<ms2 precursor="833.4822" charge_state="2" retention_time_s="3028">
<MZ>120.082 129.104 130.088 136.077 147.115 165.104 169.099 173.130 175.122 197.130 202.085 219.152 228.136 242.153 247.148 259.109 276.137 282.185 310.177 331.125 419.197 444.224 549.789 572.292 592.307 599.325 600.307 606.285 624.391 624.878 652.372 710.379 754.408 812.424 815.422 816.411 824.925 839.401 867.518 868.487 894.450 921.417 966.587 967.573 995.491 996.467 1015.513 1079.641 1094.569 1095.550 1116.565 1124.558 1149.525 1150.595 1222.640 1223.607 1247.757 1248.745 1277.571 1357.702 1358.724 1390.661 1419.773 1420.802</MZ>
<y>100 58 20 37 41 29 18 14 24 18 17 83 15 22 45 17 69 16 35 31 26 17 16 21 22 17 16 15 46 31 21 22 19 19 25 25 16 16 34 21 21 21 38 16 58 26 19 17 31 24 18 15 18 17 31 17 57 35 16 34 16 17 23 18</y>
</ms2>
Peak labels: 147.115 [y1 +K]; 754.408 [y6]; 867.518 [y7 +L]; 966.587 [y8 +V]; 1079.641 [y9 +L]; 1247.757 [y11 +PA]; 624.391 [y11^2]; 1419.773 [y13 +GD]; 247.148 [b2 +FV]; 419.197 [b4 +GD]; 129.104 [y1-H2O]; 130.088 [y1-NH3]; 1124.558 [b11-NH3]; 219.152 [a2]; 282.185 [int PAL]; 120.082 [F immonium]
Rank 1: FVGDPALVLNDIHKK [0.99]
Chemical formula: C77H124N20O21; Theoretical neutral mass: 1664.9250 Da; Share of listed intensity explained: 36%; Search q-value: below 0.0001; Protein: Dystroglycan 1 (DAG1, Q14118)

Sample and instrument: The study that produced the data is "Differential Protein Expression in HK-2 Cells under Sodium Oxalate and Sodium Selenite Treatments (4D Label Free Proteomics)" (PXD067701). This sample is of Homo sapiens origin. Sample details: strain: HK-2; material: cells. Peptides were produced with trypsin as the protease. Instrument: Q Exactive; fragmentation: HCD.